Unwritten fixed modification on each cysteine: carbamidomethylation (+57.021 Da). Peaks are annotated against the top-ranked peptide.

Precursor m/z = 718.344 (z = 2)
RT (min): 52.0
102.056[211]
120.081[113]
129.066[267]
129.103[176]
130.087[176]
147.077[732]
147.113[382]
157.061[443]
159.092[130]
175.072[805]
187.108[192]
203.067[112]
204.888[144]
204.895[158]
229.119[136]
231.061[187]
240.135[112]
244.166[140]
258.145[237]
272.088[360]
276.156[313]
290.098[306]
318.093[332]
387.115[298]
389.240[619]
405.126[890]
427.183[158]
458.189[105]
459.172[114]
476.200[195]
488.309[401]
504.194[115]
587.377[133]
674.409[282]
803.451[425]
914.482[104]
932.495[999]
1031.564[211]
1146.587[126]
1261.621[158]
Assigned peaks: 102.056 immonium E, 129.103 y1-H2O, 130.087 y1-NH3, 147.077 a2, 147.113 y1, 157.061 b2-H2O, 175.072 b2, 187.108 SV internal, 203.067 SD internal, 229.119 VE internal, 231.061 DD internal, 258.145 y2-H2O, 272.088 b3-H2O, 276.156 y2, 290.098 b3, 318.093 SDD internal, 387.115 b4-H2O, 389.240 y3, 405.126 b4, 459.172 DDVE internal, 476.200 a5, 488.309 y4, 504.194 b5, 587.377 y5, 674.409 y6, 803.451 y7, 914.482 y8-H2O, 932.495 y8, 1031.564 y9, 1146.587 y10, 1261.621 y11
Leading candidate: SSDDVEESVVLEK
Estimated confidence: high, 99%
PTMs: none
Chemical formula: C59H98N14O27
Calculated monoisotopic mass: 1434.6726 Da
Backbone bonds with an ion: 11 of 12
Observed mass: 1434.673 Da

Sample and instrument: Enzyme: trypsin. Mass spectrometer used: Q Exactive.